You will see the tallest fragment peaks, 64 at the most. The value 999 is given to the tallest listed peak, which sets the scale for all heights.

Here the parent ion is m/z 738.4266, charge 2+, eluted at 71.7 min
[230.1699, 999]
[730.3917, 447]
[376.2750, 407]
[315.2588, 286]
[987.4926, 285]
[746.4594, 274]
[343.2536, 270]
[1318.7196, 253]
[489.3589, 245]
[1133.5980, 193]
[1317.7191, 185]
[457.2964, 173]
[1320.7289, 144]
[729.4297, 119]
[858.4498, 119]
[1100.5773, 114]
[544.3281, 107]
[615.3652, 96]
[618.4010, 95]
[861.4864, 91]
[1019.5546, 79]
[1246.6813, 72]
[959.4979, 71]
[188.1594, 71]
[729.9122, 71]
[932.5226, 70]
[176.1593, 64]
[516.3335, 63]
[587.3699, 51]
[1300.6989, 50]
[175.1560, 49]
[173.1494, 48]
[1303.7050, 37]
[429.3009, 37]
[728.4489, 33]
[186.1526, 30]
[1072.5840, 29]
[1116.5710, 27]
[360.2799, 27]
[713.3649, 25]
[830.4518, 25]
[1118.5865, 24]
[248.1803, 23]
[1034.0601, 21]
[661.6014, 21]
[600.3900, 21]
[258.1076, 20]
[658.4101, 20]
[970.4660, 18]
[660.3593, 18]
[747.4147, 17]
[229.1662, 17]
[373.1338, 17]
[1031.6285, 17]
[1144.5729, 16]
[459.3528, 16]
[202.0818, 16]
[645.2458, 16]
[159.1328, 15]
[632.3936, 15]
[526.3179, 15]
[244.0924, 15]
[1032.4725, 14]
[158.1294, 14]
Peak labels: internal NS 202.08 | intact tag 230.17 | internal DQ 244.09 | internal QE 258.11 | a1 315.26 | b1 343.25 | internal DQE 373.13 | y1 376.28 | a2 429.30 | b2 457.30 | y2 489.36 | a3 516.33 | b3-18 526.32 | b3 544.33 | a4 587.37 | y3-18 600.39 | b4 615.37 | y3 618.40 | b5-17 713.36 | y4-18 728.45 | parent-17^2 729.91 | b5 730.39 | y4 746.46 | a6 830.45 | b6 858.45 | y5 861.49 | y6 932.52 | a7 959.50 | b7-17 970.47 | b7 987.49 | y7 1019.55 | a8 1072.58 | b8 1100.58 | y8-17 1116.57 | y8 1133.60
Likeliest peptide: [TMT6plex]-INSADQEIK[TMT6plex]
Assignment confidence: 99%
Modified residues: a TMT 6/10/11-plex tag on the N-terminus and a TMT 6/10/11-plex tag on K9; Monoisotopic mass: 1474.8397 Da; Precursor mass error: -0.7 ppm; Intensity explained: 77%; From protein: Inhibitor of nuclear factor kappa-B kinase-interacting protein (Ikbip, Q9DBZ1)

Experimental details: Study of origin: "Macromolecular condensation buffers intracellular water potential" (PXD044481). The biological material was derived from Mus musculus. The sample: material: primary lung fibroblasts; tmt channels: control, hypoosmotic, hyperosmotic, low temperature, high temperature (duplicates) mixed in one run. Protease used: trypsin. For these measurements the instrument was Q Exactive and fragmentation was done by HCD.